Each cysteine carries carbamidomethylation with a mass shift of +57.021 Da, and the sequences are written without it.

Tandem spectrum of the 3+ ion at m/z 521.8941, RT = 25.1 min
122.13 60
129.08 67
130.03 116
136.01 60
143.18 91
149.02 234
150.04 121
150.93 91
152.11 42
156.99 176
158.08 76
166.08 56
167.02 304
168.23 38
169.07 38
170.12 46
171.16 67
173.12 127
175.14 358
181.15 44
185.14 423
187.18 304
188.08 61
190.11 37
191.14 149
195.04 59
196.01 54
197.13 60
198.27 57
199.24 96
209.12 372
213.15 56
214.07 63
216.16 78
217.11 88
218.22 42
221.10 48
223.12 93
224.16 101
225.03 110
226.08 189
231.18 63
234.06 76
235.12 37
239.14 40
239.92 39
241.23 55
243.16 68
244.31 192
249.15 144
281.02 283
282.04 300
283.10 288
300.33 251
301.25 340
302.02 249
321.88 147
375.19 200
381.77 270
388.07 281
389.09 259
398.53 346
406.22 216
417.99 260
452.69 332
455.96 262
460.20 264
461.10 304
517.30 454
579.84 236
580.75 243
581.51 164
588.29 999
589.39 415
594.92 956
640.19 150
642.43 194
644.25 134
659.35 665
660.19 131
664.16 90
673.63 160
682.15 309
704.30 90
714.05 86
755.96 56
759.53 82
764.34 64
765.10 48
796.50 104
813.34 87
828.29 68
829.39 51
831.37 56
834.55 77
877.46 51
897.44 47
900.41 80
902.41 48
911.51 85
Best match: M[Oxidation]EEM[Oxidation]TNHAAGWVR
Confidence in the match: 99%
Chemical formula: C64H98N20O22S2
Calculated monoisotopic mass: 1562.6606 Da
Precursor error: -0.1 ppm
Organism: Mycolicibacterium smegmatis
Observed mass: 1562.660 Da
Marked peaks:
175.14  y1
460.20  y3
517.30  y4
588.29  y5
659.35  y6
796.50  y7
398.53  y7^2
455.96  y8^2
579.84  y10^2
644.25  y11^2
406.22  b3
388.07  b3-H2O
249.15  a2
589.39  y5 iso1
660.19  y6 iso1

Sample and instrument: organism=Mycolicibacterium smegmatis. Digest: trypsin. MS used: Orbitrap Fusion. Fragment masses are of low resolution, good to about 0.5 m/z.